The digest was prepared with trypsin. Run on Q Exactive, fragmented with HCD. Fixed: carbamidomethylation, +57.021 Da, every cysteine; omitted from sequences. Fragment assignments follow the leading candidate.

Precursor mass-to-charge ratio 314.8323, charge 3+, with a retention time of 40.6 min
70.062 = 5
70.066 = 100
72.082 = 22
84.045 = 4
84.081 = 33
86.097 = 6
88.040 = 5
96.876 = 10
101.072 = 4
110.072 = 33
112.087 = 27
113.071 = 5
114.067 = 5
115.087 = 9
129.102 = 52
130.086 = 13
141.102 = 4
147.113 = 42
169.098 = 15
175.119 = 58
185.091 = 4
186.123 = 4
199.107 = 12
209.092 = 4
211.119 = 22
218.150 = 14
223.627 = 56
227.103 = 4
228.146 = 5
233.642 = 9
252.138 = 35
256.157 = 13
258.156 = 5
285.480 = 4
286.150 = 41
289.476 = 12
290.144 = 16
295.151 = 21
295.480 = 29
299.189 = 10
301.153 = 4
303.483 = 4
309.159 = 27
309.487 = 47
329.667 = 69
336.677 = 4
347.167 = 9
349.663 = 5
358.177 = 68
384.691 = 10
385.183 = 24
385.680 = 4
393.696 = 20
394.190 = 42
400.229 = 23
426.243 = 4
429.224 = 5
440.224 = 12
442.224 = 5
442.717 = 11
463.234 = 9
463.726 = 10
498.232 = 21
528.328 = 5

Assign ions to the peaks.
[(175.119, "y1"), (290.144, "y2"), (347.167, "y3"), (252.138, "y4^2"), (358.177, "y6^2"), (228.146, "b2"), (440.224, "b4"), (384.691, "b7^2"), (349.663, "y6-NH3^2"), (211.119, "b2-NH3"), (309.159, "parent-NH3^3"), (70.066, "imm P"), (88.040, "imm D"), (112.087, "imm R-NH3")]

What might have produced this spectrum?
ARPDRGDR 0.90

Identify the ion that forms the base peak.
m/z 70.066 is identified as imm P, representing the immonium ion of proline.

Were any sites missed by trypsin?
The count is 1, after R5.

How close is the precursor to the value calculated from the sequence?
theoretical_mz=314.8337; error=-4.3 ppm.

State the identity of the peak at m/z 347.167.
The peak at m/z 347.167 belongs to y3, i.e. the last 3 residues (GDR), charge 1+.